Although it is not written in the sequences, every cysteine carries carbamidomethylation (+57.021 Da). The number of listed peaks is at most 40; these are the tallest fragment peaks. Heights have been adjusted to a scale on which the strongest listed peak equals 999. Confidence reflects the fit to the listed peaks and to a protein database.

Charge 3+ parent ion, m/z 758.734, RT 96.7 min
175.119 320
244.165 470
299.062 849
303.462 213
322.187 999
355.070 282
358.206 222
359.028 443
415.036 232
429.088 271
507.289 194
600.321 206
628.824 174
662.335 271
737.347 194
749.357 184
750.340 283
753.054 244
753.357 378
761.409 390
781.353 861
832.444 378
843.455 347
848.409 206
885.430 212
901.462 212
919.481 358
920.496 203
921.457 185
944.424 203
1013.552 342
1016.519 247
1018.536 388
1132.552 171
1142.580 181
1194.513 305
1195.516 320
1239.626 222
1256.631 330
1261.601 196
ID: IRNMFVASVNEGLDKLENPK, probability 0.90
Chemical formula: C99H164N28O31S | Theoretical neutral mass: 2273.1838 Da | Intensity explained: 39% | Protein's organism: Bacillus atrophaeus | Precursor neutral mass: 2273.180 Da | Order not fixed by the main ion series: I1-F5, G12-L13, D14-K15, L16-E17, P19-K20
Fragment ions: {"244.165": "y2 +PK", "358.206": "y3 +N", "600.321": "y5 +LE", "843.455": "y7 +DK", "1013.552": "y9 +GL", "507.289": "y9^2", "1142.580": "y10 +E", "1256.631": "y11 +N", "628.824": "y11^2", "662.335": "b5", "761.409": "b6 +V", "832.444": "b7 +A", "919.481": "b8 +S", "1018.536": "b9 +V", "1239.626": "y11-NH3", "901.462": "b8-H2O", "753.054": "precursor-NH3^3"}

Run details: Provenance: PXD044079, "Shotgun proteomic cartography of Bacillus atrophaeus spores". Sampled organism(s): Bacillus atrophaeus ATCC 9372. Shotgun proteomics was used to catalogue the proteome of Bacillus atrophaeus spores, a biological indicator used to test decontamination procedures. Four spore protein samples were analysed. The sample: strain: ATCC 9372; material: spores; extract: SDS-PAGE single band, trypsin digest. The digestion used trypsin. Note that the instrument was Q Exactive HF.